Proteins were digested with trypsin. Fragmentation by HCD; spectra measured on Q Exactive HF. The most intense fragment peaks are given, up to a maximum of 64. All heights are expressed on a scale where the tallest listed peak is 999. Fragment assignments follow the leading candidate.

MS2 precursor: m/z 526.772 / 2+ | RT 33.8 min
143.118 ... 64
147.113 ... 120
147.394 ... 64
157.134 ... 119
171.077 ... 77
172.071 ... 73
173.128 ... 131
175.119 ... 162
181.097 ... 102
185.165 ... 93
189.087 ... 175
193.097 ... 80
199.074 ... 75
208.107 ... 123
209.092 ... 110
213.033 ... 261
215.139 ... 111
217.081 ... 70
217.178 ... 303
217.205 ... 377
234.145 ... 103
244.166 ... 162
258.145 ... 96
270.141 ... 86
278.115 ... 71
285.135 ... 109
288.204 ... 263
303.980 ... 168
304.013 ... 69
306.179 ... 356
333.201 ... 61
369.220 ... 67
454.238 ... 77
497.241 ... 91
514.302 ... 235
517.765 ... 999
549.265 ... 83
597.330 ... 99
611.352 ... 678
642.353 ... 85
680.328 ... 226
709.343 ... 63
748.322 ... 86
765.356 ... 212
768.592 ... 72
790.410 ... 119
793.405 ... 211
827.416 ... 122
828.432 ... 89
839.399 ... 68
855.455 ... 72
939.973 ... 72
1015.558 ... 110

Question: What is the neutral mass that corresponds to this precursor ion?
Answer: Result 1051.529 Da; calc: (m/z − 1.00728) × 2.

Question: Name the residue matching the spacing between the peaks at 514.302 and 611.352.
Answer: The step is 97.050; proline (P) has residue mass 97.053 and matches it.

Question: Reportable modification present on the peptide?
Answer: No, none to report.

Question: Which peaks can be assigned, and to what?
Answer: y1 = 175.12, y2 = 288.20, y4 = 514.30, y5 = 611.35, y5²⁺ = 306.18, y7 = 827.42, b7 = 765.36, y8-NH3²⁺ = 454.24, b2-H2O = 208.11, b2-NH3 = 209.09, b7-NH3 = 748.32, prec-H2O²⁺ = 517.77, int(DT-CO) = 189.09, int(DT-H2O) = 199.07, int(DT) = 217.08

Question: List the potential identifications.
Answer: QPDTPPELR (probable)